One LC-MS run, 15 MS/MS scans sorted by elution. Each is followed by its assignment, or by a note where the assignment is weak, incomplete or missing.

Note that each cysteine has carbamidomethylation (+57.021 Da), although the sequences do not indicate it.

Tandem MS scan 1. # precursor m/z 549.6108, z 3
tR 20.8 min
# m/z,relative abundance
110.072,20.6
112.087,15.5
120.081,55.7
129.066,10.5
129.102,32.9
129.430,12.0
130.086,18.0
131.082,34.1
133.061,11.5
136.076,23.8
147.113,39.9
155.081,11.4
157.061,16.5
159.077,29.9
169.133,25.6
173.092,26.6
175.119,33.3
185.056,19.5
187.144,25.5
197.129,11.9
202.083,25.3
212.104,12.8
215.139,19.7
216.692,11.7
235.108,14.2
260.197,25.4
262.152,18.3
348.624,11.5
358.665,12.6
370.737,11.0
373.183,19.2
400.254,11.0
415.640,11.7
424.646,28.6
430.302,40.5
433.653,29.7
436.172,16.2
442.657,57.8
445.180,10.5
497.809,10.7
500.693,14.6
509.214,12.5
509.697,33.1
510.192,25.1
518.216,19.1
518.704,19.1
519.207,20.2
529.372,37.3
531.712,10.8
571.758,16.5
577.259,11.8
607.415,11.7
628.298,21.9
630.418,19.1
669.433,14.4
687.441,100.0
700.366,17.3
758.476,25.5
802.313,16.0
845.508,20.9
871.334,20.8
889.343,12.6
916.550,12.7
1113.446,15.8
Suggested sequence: SNM(ox)GHSTASAGTVGLIK
Est. probability: 0.99
PTMs: oxidation on M3
Calculated monoisotopic mass: 1645.8094 Da
Error: +0.7 ppm
Explained intensity: 41%
Precursor neutral mass: 1645.811 Da
Assignments: 147.113 -> y1, 260.197 -> y2, 187.144 -> y3 2+, 430.302 -> y4, 529.372 -> y5, 630.418 -> y6, 687.441 -> y7, 758.476 -> y8, 845.508 -> y9, 916.550 -> y10, 202.083 -> b2, 802.313 -> b8, 889.343 -> b9, 445.180 -> b9 2+, 129.102 -> y1-H2O, 130.086 -> y1-NH3, 669.433 -> y7-H2O, 370.737 -> y8-H2O 2+, 185.056 -> b2-NH3, 871.334 -> b9-H2O, 436.172 -> b9-H2O 2+, 500.693 -> b11-NH3 2+, 110.072 -> imm(H)

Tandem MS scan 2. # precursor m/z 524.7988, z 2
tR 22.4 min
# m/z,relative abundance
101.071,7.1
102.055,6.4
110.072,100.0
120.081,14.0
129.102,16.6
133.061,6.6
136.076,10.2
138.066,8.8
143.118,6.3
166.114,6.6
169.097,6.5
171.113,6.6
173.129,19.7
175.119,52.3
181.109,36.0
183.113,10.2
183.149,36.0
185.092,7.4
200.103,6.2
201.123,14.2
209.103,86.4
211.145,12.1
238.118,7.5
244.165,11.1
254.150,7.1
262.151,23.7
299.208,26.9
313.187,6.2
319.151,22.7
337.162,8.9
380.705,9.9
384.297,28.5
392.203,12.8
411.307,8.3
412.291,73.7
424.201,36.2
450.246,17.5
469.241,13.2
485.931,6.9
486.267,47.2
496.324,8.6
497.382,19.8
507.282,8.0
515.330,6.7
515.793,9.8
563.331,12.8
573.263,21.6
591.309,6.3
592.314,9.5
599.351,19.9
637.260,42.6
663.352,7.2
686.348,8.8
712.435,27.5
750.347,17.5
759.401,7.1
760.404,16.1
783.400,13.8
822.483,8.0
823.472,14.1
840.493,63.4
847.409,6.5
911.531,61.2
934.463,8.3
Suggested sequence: HAQLIPVDR
Est. probability: 0.99
PTMs: none
Calculated monoisotopic mass: 1047.5825 Da
Error: +0.5 ppm
Explained intensity: 53%
Precursor neutral mass: 1047.583 Da
Assignments: 175.119 -> y1, 486.267 -> y4, 599.351 -> y5, 712.435 -> y6, 840.493 -> y7, 911.531 -> y8, 209.103 -> b2, 337.162 -> b3, 450.246 -> b4, 563.331 -> b5, 469.241 -> y4-NH3, 822.483 -> y7-H2O, 823.472 -> y7-NH3, 319.151 -> b3-H2O, 181.109 -> a2, 515.793 -> parent-H2O 2+, 183.149 -> internal-IP-CO, 200.103 -> internal-AQ, 211.145 -> internal-IP, 313.187 -> internal-AQL, 101.071 -> imm(Q), 110.072 -> imm(H)

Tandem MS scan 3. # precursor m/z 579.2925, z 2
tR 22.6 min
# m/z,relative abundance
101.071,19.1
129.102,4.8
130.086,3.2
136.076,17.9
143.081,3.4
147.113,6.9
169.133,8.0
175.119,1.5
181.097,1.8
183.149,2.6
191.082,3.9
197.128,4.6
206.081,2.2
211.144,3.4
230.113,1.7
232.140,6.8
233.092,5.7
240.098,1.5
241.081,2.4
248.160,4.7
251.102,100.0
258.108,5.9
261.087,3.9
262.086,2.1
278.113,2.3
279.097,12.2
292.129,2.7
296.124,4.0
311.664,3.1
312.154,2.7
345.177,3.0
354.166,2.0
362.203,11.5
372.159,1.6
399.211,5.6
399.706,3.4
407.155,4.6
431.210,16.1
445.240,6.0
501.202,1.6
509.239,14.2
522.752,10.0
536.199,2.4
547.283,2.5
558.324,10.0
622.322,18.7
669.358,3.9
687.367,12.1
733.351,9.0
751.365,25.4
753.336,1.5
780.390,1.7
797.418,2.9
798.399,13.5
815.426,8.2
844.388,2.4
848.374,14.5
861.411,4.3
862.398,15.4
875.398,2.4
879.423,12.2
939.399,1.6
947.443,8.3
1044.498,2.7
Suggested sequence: IPVDGEVTDGR
Est. probability: 0.90
PTMs: none
Calculated monoisotopic mass: 1156.5724 Da
Error: -1.7 ppm
Explained intensity: 12%
Precursor neutral mass: 1156.570 Da
Assignments: 175.119 -> y1, 232.140 -> y2, 547.283 -> y5, 733.351 -> y7, 848.374 -> y8, 947.443 -> y9, 1044.498 -> y10, 522.752 -> y10 2+, 211.144 -> b2, 183.149 -> a2
Likely co-fragmented peptide: DYQELM(ox)NTK, 2+, precursor 579.26. Ions: 147.113 -> y1, 248.160 -> y2, 279.097 -> b2, 362.203 -> y3, 407.155 -> b3, 509.239 -> y4, 536.199 -> b4, 622.322 -> y5, 751.365 -> y6, 879.423 -> y7

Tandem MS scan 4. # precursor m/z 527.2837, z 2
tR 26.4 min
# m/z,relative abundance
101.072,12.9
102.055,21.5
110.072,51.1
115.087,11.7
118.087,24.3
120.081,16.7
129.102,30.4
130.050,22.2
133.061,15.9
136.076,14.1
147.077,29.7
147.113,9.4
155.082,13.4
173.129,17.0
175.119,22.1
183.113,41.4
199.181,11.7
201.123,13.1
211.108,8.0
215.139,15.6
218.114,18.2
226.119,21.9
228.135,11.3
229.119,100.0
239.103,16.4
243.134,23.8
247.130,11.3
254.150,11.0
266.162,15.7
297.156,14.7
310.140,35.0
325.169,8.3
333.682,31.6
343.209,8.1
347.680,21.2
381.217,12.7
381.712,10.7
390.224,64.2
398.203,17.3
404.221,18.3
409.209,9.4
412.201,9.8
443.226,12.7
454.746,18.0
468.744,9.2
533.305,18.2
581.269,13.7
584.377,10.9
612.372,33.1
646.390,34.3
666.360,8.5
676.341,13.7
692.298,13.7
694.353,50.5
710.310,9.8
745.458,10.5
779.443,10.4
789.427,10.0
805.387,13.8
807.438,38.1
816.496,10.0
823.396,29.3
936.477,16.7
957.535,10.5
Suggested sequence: HKEGELLEV
Est. probability: 0.99
PTMs: none
Calculated monoisotopic mass: 1052.5502 Da
Error: +2.5 ppm
Explained intensity: 34%
Precursor neutral mass: 1052.553 Da
Assignments: 118.087 -> y1, 247.130 -> y2, 266.162 -> b2, 581.269 -> b5, 694.353 -> b6, 347.680 -> b6 2+, 807.438 -> b7, 404.221 -> b7 2+, 936.477 -> b8, 468.744 -> b8 2+, 229.119 -> y2-H2O, 676.341 -> b6-H2O, 789.427 -> b7-H2O, 666.360 -> a6, 779.443 -> a7, 102.055 -> imm(E), 110.072 -> imm(H)

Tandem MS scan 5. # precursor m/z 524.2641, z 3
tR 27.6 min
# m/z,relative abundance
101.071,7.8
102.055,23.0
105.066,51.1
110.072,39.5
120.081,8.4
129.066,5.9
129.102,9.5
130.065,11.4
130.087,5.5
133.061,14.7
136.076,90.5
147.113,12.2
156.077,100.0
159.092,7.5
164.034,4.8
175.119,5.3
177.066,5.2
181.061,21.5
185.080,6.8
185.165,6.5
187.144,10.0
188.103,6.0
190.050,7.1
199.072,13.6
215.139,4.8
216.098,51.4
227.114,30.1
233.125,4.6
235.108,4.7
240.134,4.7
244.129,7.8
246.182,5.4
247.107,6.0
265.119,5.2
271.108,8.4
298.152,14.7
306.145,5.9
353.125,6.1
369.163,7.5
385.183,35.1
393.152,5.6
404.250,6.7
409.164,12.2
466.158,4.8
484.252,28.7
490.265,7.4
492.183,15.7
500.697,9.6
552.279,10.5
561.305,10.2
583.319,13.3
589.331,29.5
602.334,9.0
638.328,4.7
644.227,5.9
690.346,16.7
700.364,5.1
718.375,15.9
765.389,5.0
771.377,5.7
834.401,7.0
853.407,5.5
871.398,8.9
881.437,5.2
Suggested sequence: KDFVAEYEGQSAVK
Est. probability: 0.99
PTMs: none
Calculated monoisotopic mass: 1569.7675 Da
Error: +1.9 ppm
Explained intensity: 29%
Precursor neutral mass: 1569.770 Da
Assignments: 147.113 -> y1, 246.182 -> y2, 404.250 -> y4, 589.331 -> y6, 718.375 -> y7, 881.437 -> y8, 244.129 -> b2, 490.265 -> b4, 561.305 -> b5, 690.346 -> b6, 853.407 -> b7, 129.102 -> y1-H2O, 130.087 -> y1-NH3, 700.364 -> y7-H2O, 101.071 -> imm(Q), 102.055 -> imm(E), 120.081 -> imm(F), 136.076 -> imm(Y)

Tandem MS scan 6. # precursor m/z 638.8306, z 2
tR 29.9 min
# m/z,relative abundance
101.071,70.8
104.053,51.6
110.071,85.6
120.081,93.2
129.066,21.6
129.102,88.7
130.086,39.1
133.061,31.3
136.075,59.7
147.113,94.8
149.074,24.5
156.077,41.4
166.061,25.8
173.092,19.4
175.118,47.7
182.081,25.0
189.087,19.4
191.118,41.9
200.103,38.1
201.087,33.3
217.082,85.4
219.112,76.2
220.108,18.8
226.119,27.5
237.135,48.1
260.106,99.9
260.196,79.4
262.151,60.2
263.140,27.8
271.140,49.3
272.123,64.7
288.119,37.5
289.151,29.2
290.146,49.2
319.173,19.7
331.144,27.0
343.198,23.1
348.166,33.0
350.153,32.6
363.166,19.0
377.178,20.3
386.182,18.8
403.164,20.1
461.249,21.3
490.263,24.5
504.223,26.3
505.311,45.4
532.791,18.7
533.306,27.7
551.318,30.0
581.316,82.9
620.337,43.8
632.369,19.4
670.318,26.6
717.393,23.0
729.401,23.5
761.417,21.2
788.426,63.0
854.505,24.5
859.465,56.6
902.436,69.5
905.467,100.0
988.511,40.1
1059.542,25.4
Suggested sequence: DPGPHDVAIDIK
Est. probability: 0.99
PTMs: none
Calculated monoisotopic mass: 1275.6459 Da
Error: +0.6 ppm
Explained intensity: 21%
Precursor neutral mass: 1275.647 Da
Assignments: 147.113 -> y1, 260.196 -> y2, 532.791 -> y10 2+, 581.316 -> y11 2+, 504.223 -> b5, 902.436 -> b9, 129.102 -> y1-H2O, 130.086 -> y1-NH3, 110.071 -> imm(H)

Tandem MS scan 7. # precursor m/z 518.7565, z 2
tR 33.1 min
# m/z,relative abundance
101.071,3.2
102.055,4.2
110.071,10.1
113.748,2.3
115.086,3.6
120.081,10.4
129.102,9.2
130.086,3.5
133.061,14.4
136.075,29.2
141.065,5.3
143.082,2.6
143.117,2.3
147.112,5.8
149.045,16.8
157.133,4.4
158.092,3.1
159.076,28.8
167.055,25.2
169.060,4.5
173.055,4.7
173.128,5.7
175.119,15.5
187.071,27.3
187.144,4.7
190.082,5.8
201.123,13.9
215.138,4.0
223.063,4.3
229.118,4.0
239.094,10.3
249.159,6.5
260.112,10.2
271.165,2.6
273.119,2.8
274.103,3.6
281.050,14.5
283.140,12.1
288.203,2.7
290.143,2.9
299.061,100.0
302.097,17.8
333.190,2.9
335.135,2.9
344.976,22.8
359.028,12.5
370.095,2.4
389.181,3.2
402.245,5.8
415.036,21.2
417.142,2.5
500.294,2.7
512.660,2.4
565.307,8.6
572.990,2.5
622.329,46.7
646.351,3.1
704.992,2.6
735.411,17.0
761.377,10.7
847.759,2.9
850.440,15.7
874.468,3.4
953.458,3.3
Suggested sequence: DADLGYNLR
Est. probability: 0.99
PTMs: none
Calculated monoisotopic mass: 1035.4985 Da
Error: -0.1 ppm
Explained intensity: 35%
Precursor neutral mass: 1035.498 Da
Assignments: 175.119 -> y1, 288.203 -> y2, 402.245 -> y3, 565.307 -> y4, 622.329 -> y5, 735.411 -> y6, 850.440 -> y7, 187.071 -> b2, 302.097 -> b3, 158.092 -> y1-NH3, 169.060 -> b2-H2O, 159.076 -> a2, 274.103 -> a3, 335.135 -> internal-GYN, 136.075 -> imm(Y)

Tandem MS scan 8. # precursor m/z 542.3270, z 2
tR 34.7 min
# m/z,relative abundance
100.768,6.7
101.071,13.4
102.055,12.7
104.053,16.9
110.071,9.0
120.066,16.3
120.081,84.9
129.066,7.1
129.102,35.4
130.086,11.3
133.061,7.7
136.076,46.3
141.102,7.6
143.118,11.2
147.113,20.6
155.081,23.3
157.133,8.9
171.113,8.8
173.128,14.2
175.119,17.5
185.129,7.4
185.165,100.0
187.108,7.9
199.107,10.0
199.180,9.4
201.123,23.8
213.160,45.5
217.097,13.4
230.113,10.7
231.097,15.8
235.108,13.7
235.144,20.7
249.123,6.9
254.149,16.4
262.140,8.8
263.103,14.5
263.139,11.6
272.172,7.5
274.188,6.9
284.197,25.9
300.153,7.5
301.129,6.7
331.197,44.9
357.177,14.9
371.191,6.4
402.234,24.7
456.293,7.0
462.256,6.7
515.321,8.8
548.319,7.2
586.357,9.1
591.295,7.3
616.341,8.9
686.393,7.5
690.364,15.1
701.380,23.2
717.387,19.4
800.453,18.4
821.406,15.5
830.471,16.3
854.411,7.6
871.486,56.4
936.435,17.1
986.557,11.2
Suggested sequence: VIAVDAIAPSK
Est. probability: 0.99
PTMs: none
Calculated monoisotopic mass: 1082.6336 Da
Error: +5.4 ppm
Explained intensity: 40%
Precursor neutral mass: 1082.639 Da
Assignments: 147.113 -> y1, 331.197 -> y3, 402.234 -> y4, 515.321 -> y5, 586.357 -> y6, 701.380 -> y7, 800.453 -> y8, 871.486 -> y9, 213.160 -> b2, 284.197 -> b3, 129.102 -> y1-H2O, 130.086 -> y1-NH3, 185.165 -> a2, 300.153 -> internal-DAI, 357.177 -> internal-AVDA, 371.191 -> internal-DAIA
Likely co-fragmented peptide: FDMVETVDK, 2+, precursor 542.26. Ions: 262.140 -> y2, 263.103 -> b2, 462.256 -> y4, 591.295 -> y5, 690.364 -> y6, 821.406 -> y7, 936.435 -> y8

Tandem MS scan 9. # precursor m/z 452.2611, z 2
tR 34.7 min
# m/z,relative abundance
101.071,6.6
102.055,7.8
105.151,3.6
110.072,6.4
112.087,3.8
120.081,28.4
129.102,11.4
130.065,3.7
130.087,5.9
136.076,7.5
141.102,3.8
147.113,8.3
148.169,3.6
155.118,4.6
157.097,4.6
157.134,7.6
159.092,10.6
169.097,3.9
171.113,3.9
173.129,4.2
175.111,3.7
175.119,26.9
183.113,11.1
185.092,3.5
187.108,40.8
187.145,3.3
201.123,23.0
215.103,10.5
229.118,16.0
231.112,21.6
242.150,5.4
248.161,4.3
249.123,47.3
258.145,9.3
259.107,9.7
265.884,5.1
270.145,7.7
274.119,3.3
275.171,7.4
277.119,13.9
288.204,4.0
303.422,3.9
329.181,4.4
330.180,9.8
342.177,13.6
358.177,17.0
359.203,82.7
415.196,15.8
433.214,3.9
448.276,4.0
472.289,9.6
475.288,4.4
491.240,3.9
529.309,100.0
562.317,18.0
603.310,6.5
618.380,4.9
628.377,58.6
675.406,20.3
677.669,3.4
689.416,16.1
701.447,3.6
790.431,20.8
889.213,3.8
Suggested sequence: LDLSSLQK
Est. probability: 0.99
PTMs: none
Calculated monoisotopic mass: 902.5073 Da
Error: +0.4 ppm
Explained intensity: 18%
Precursor neutral mass: 902.508 Da
Assignments: 147.113 -> y1, 275.171 -> y2, 475.288 -> y4, 562.317 -> y5, 675.406 -> y6, 790.431 -> y7, 229.118 -> b2, 129.102 -> y1-H2O, 130.087 -> y1-NH3, 258.145 -> y2-NH3, 201.123 -> a2, 101.071 -> imm(Q)

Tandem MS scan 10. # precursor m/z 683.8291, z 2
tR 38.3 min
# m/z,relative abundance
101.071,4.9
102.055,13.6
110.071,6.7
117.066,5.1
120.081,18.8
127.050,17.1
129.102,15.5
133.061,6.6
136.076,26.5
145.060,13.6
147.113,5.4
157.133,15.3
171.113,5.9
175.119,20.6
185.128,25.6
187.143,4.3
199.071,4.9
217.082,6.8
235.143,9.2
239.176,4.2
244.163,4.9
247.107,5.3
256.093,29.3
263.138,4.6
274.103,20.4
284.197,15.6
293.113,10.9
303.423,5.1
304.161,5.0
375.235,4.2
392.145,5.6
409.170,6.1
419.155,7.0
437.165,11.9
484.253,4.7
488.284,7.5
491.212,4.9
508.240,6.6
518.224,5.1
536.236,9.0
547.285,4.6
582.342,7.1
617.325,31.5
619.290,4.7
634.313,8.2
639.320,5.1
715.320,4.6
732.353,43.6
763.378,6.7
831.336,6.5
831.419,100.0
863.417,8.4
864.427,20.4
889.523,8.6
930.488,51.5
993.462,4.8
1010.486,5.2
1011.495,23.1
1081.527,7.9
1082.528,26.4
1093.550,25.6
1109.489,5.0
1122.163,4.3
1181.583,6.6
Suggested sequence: GSEYVVDEALER
Est. probability: 0.99
PTMs: none
Calculated monoisotopic mass: 1365.6412 Da
Error: +1.8 ppm
Explained intensity: 61%
Precursor neutral mass: 1365.644 Da
Assignments: 175.119 -> y1, 304.161 -> y2, 488.284 -> y4, 617.325 -> y5, 732.353 -> y6, 831.419 -> y7, 930.488 -> y8, 1093.550 -> y9, 547.285 -> y9 2+, 145.060 -> b2, 274.103 -> b3, 437.165 -> b4, 536.236 -> b5, 715.320 -> y6-NH3, 127.050 -> b2-H2O, 256.093 -> b3-H2O, 419.155 -> b4-H2O, 518.224 -> b5-H2O, 117.066 -> a2, 409.170 -> a4, 508.240 -> a5, 199.071 -> internal-SE-H2O, 217.082 -> internal-SE, 235.143 -> internal-YV-CO, 263.138 -> internal-YV, 293.113 -> internal-EY, 102.055 -> imm(E), 136.076 -> imm(Y)
Likely co-fragmented peptide: ALVAFTQSGDTVR, 2+, precursor 682.86. Ions: 185.128 -> b2, 284.197 -> b3, 375.235 -> y3, 634.313 -> y6, 863.417 -> y8, 1010.486 -> y9, 1081.527 -> y10

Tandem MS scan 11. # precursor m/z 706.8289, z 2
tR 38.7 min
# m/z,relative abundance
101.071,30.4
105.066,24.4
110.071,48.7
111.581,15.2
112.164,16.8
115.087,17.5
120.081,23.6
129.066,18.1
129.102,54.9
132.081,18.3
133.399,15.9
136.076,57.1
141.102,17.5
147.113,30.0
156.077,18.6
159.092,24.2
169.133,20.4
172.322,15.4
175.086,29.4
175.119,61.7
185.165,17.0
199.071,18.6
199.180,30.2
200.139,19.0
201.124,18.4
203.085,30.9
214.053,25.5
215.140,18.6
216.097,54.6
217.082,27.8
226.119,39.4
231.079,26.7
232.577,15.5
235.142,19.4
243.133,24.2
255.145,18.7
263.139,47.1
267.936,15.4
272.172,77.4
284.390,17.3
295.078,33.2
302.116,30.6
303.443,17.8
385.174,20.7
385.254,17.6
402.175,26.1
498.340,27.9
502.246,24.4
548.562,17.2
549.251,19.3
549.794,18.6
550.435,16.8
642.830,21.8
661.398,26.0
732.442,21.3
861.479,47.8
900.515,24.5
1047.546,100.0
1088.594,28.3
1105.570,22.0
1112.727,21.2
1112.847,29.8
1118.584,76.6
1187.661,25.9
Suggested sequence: M(ox)M(ox)AGEEAYLLPR
Est. probability: 0.99
PTMs: oxidation on M1 and oxidation on M2
Calculated monoisotopic mass: 1411.6476 Da
Error: -3.1 ppm
Explained intensity: 34%
Precursor neutral mass: 1411.643 Da
Assignments: 175.119 -> y1, 272.172 -> y2, 385.254 -> y3, 498.340 -> y4, 661.398 -> y5, 732.442 -> y6, 861.479 -> y7, 1047.546 -> y9, 1118.584 -> y10, 295.078 -> b2, 255.145 -> y2-NH3, 231.079 -> b2-CH4SO, 302.116 -> b3-CH4SO, 136.076 -> imm(Y)

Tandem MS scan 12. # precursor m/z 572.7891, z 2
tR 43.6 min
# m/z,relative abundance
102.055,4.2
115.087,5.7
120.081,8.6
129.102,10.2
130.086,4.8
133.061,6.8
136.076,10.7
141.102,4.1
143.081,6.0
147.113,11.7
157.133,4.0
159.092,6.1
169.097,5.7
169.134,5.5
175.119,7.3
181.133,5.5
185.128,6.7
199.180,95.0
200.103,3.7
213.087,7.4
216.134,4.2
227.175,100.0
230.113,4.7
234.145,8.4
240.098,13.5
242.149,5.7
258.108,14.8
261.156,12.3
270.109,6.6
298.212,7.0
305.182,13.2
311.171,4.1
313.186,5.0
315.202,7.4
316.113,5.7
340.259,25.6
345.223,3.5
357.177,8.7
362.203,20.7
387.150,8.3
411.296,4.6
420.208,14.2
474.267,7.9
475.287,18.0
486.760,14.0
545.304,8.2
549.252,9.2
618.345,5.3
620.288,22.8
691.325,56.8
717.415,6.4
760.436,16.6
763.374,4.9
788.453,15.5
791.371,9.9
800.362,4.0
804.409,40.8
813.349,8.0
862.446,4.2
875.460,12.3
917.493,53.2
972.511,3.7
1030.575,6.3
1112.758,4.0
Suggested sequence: DGPDWVITGGK
Est. probability: 0.90
PTMs: none
Calculated monoisotopic mass: 1143.5560 Da
Error: +6.6 ppm
Explained intensity: 16%
Precursor neutral mass: 1143.564 Da
Assignments: 147.113 -> y1, 261.156 -> y3, 362.203 -> y4, 475.287 -> y5, 760.436 -> y7, 875.460 -> y8, 972.511 -> y9, 486.760 -> y9 2+, 270.109 -> b3, 129.102 -> y1-H2O, 130.086 -> y1-NH3, 159.092 -> imm(W)

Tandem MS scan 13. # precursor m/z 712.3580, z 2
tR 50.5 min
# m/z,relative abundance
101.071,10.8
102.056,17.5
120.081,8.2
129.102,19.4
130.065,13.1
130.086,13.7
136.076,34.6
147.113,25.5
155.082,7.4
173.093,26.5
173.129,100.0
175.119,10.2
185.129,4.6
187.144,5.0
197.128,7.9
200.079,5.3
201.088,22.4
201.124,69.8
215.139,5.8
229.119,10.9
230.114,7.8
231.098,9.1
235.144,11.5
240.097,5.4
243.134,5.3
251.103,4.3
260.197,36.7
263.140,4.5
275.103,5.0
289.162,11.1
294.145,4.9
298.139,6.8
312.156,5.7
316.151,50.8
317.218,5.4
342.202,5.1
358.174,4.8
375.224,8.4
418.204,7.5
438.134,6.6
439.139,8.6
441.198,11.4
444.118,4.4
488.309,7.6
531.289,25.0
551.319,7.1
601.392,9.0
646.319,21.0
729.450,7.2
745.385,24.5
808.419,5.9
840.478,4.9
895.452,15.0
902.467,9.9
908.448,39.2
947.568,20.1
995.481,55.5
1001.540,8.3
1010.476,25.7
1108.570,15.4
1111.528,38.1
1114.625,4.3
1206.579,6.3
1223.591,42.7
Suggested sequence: SIDLSYVDIENR
Est. probability: 0.99
PTMs: none
Calculated monoisotopic mass: 1422.6991 Da
Error: +1.7 ppm
Explained intensity: 56%
Precursor neutral mass: 1422.701 Da
Assignments: 175.119 -> y1, 289.162 -> y2, 418.204 -> y3, 531.289 -> y4, 646.319 -> y5, 745.385 -> y6, 908.448 -> y7, 995.481 -> y8, 1108.570 -> y9, 1223.591 -> y10, 201.124 -> b2, 316.151 -> b3, 298.139 -> b3-H2O, 173.129 -> a2, 215.139 -> internal-IE-CO, 229.119 -> internal-ID, 235.144 -> internal-YV-CO, 243.134 -> internal-IE, 251.103 -> internal-SY, 263.140 -> internal-YV, 342.202 -> internal-IDL, 102.056 -> imm(E), 136.076 -> imm(Y)
Likely co-fragmented peptide: SLLTDSQESFGLK, 2+, precursor 712.86. Ions: 147.113 -> y1, 260.197 -> y2, 317.218 -> y3, 551.319 -> y5, 808.419 -> y7, 895.452 -> y8, 1010.476 -> y9, 1111.528 -> y10

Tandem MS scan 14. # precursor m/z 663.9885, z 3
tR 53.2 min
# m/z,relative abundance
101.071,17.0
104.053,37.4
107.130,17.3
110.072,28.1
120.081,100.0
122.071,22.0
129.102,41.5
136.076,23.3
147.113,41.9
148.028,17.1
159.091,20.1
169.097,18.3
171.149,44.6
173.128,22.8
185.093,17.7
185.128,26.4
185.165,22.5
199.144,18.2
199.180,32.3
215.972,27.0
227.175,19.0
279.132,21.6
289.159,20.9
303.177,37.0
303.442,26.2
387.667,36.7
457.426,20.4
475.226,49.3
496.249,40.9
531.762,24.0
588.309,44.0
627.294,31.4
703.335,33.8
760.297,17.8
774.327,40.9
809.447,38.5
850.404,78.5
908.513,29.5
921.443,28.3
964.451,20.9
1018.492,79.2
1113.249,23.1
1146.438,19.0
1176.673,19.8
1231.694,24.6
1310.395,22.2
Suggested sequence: VVPGGGQVM(ox)MPAFDIGDAGR
Est. probability: 0.50
Other candidates: VVPGGGQVMM(ox)PAFDIGDAGR (0.40)
The peaks do not settle the modification site.
Precursor neutral mass: 1988.944 Da
Assignments, assuming the first: 303.177 -> y3, 475.226 -> y5, 588.309 -> y6, 703.335 -> y7, 850.404 -> y8, 921.443 -> y9, 1018.492 -> y10, 199.144 -> b2, 171.149 -> a2, 496.249 -> internal-PGGGQV, 101.071 -> imm(Q), 104.053 -> imm(M), 120.081 -> imm(F)

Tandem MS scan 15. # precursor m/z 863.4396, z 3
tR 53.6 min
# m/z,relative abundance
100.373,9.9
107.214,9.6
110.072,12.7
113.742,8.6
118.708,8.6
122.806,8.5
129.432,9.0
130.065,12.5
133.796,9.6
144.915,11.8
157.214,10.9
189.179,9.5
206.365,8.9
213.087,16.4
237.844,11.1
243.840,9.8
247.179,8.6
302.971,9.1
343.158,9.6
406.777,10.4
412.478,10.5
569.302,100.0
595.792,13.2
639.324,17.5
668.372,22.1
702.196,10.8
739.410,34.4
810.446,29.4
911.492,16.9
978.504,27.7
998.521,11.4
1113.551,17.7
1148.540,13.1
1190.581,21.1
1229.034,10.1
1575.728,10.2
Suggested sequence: YPQHLPELPDIATDSTAAVPAPER
Est. probability: 0.90
PTMs: none
Calculated monoisotopic mass: 2587.2918 Da
Error: +2.0 ppm
Explained intensity: 60%
Precursor neutral mass: 2587.297 Da
Assignments: 569.302 -> y5, 668.372 -> y6, 739.410 -> y7, 810.446 -> y8, 911.492 -> y9, 998.521 -> y10, 1113.551 -> y11, 639.324 -> b5, 978.504 -> b8, 1190.581 -> b10, 595.792 -> b10 2+, 213.087 -> internal-PD, 110.072 -> imm(H)

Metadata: Species in the dataset: Homo sapiens and Mycobacterium tuberculosis H37Rv. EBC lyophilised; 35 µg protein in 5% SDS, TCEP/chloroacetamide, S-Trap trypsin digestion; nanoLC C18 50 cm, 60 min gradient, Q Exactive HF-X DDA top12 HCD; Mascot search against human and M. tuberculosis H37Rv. The protein sample was treated with trypsin for digestion. Instrument for these spectra: Q Exactive HF-X.